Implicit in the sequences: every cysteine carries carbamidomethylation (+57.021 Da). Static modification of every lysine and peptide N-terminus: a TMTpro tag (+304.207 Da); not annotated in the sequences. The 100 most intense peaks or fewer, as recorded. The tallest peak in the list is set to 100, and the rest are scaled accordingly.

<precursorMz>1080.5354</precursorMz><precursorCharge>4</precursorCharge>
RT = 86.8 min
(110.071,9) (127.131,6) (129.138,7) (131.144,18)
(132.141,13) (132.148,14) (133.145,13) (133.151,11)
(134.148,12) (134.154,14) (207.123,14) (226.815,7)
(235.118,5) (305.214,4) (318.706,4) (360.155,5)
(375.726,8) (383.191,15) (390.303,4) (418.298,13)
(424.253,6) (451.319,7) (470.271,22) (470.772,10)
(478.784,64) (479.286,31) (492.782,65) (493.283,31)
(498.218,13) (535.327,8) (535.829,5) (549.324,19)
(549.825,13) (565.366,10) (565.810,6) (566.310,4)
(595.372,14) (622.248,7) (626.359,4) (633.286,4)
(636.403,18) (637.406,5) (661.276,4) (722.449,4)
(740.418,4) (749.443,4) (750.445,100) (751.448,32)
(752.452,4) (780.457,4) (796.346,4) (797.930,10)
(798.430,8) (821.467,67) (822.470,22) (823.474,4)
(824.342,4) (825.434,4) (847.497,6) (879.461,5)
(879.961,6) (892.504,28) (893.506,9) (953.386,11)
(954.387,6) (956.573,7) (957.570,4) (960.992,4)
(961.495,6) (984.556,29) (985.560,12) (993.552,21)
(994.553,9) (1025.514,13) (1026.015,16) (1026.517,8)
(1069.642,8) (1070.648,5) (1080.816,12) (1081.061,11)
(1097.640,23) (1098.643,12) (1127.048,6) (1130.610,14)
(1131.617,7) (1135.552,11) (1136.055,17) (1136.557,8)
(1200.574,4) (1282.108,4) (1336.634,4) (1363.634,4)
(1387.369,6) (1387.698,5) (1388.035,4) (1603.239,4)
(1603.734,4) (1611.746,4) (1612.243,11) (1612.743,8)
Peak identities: imm. H = 110.071, tag reporter = 127.131, tag reporter = 129.138, tag reporter = 131.144, tag reporter = 132.141, tag reporter = 132.148, tag reporter = 133.145, tag reporter = 133.151, tag reporter = 134.148, tag reporter = 134.154, internal PH-CO = 207.123, internal PH = 235.118, intact tag = 305.214, internal PFD = 360.155, internal PGID = 383.191, a1+ = 390.303, b1+ = 418.298, y1+ = 451.319, b6++ = 492.782, b6++ iso1 = 493.283, internal PGIDD = 498.218, b7++ = 549.324, b7++ iso1 = 549.825, b2+ = 565.366, y8++ = 565.810, y8++ iso1 = 566.310, y3+ = 595.372, internal PFDFD = 622.248, b9++ = 626.359, b3+ = 636.403, b3+ iso1 = 637.406, a4+ = 722.449, b11++ = 740.418, b4+ = 750.445, b4+ iso1 = 751.448, b4+ iso2 = 752.452, b12++ = 797.930, b12++ iso1 = 798.430, y5+ = 821.467, y5+ iso1 = 822.470, y5+ iso2 = 823.474, b5+ = 847.497, b13++ = 879.461, b13++ iso1 = 879.961, y6+ = 892.504, y6+ iso1 = 893.506, b14++ = 960.992, b14++ iso1 = 961.495, b6+ = 984.556, b6+ iso1 = 985.560, y7+ = 993.552, y7+ iso1 = 994.553, b15++ = 1025.514, b15++ iso1 = 1026.015, b15++ iso2 = 1026.517, a7+ = 1069.642, a7+ iso1 = 1070.648, b7+ = 1097.640, b7+ iso1 = 1098.643, y17-NH3++ = 1127.048, y8+ = 1130.610, y8+ iso1 = 1131.617, y17++ = 1135.552, y17++ iso1 = 1136.055, y17++ iso2 = 1136.557, y25-NH3++ = 1603.239, y25-NH3++ iso1 = 1603.734, y25++ = 1611.746, y25++ iso1 = 1612.243, y25++ iso2 = 1612.743
Top hit: IFANPHLPGIDDYYEPFDFDYQNLHTAPEGSK (confidence 0.99)
Modifications: only the fixed ones | Elemental formula: C188[13C]14H286N42[15N]4O59 | Monoisotopic mass: 4318.1144 Da | Error: -0.4 ppm | Intensity explained: 78% | Bonds covered: 19 of 31 | Observed mass: 4318.112 Da

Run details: enzyme=trypsin. MS used: Orbitrap Fusion Lumos.